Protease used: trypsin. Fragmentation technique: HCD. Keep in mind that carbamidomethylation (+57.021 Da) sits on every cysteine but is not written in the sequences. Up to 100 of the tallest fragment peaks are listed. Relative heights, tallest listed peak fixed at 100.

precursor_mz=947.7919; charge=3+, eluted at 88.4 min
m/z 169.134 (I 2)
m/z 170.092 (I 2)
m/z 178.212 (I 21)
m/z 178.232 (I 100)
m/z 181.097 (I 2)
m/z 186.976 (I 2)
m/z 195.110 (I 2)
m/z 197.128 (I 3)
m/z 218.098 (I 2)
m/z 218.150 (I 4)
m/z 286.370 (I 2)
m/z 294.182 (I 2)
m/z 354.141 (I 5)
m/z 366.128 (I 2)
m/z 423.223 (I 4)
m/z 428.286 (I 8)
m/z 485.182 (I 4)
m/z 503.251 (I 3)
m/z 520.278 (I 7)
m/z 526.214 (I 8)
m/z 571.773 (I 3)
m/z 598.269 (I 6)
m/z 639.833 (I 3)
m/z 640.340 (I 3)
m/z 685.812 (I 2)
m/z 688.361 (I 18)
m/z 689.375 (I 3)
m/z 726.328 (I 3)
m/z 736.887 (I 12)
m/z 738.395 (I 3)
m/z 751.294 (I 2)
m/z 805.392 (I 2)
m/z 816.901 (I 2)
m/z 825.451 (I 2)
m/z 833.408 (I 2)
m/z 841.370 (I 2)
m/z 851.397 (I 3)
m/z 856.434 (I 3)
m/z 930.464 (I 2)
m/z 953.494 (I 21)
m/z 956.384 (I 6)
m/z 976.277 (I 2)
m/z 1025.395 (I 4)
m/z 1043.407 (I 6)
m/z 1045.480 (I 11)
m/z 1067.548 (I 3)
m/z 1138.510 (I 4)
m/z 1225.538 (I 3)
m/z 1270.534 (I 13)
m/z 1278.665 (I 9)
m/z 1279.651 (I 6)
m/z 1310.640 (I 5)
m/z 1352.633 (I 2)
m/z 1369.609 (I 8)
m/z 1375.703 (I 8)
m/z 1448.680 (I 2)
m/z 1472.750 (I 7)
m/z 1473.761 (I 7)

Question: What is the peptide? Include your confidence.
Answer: TDHMIQDDSLNVPPPVEPPTDDPIAK (0.99)

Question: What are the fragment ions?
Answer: 218.150: y2; 428.286: y4; 856.434: y8; 953.494: y9; 1278.665: y12; 639.833: y12²⁺; 1375.703: y13; 688.361: y13²⁺; 1472.750: y14; 736.887: y14²⁺; 354.141: b3; 485.182: b4; 598.269: b5; 726.328: b6; 956.384: b8; 1043.407: b9; 1270.534: b11; 1369.609: b12; 640.340: y6-H2O; 1025.395: b9-H2O; 294.182: int(VPP); 423.223: int(PPVE); 520.278: int(PPPVE); 526.214: int(PPTDD); 1473.761: y14 M+1

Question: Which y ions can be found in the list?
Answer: y2, y4, y8, y9, y12, y13 and y14.

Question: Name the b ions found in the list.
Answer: b3, b4, b5, b6, b8, b9, b11 and b12.